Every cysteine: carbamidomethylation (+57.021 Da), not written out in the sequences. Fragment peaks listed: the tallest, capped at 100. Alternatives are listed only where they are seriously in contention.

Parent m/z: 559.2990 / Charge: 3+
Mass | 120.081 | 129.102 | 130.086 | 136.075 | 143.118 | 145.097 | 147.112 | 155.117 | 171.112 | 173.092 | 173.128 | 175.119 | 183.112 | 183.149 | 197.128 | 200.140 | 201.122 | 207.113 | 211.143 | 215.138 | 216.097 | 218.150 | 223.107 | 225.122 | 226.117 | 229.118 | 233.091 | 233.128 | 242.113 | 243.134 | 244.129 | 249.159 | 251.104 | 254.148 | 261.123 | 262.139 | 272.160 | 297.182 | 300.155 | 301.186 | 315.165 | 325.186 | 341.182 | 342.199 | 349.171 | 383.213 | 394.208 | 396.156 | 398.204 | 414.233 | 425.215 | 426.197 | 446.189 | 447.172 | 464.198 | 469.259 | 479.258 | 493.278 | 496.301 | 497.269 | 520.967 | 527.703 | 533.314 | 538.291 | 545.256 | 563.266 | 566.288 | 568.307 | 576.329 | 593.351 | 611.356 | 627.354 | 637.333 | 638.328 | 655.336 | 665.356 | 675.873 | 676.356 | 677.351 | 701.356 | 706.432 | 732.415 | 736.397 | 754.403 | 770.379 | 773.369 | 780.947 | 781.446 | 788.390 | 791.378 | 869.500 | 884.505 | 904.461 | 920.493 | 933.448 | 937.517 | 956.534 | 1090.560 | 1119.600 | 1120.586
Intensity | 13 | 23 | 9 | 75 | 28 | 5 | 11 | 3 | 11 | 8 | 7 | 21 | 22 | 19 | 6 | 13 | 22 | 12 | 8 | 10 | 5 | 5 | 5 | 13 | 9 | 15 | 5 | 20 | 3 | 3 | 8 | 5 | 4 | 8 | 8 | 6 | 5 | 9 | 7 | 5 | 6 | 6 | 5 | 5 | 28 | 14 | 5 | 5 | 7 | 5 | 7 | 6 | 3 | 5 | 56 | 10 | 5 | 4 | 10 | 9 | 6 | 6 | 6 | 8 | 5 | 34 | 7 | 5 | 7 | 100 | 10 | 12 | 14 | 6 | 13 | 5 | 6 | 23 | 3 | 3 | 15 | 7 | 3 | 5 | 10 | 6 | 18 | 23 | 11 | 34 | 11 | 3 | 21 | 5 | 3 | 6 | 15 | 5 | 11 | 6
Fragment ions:
  147.11 y1
  262.14 y2
  349.17 y3
  464.20 y4
  563.27 y5
  676.36 y6
  791.38 y7
  904.46 y8
  1090.56 y10
  171.11 b2
  272.16 b3
  414.23 b5
  129.10 y1-H2O
  130.09 y1-NH3
  244.13 y2-H2O
  446.19 y4-H2O
  447.17 y4-NH3
  545.26 y5-H2O
  773.37 y7-H2O
  254.15 b3-H2O
  325.19 b4-H2O
  497.27 b6-H2O
  568.31 b7-H2O
  655.34 b8-H2O
  754.40 b9-H2O
  143.12 a2
  315.17 int ATAA
  342.20 int LDI
Best candidate: VATAATASVLDIVN[Deamidated]SDK
Conf.: 0.99
Modifications: deamidation on N14
Elemental formula: C71H122N18O28
Precursor mass error: +4.5 ppm
Matched intensity: 33%
Source protein: Large ribosomal subunit protein uL4 (rplD, A0AAX1K1J5)
Protein positions: 175-191
Measured neutral mass: 1674.875 Da
Stretches of unproven order: V1-A2, T6-A7, S8-V9

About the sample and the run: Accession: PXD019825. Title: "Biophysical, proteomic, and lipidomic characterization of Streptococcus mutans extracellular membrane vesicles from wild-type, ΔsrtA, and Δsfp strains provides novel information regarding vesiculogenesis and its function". Sample source (organism): Streptococcus mutans serotype C. Proteins were digested with trypsin. MS instrument: Q Exactive HF.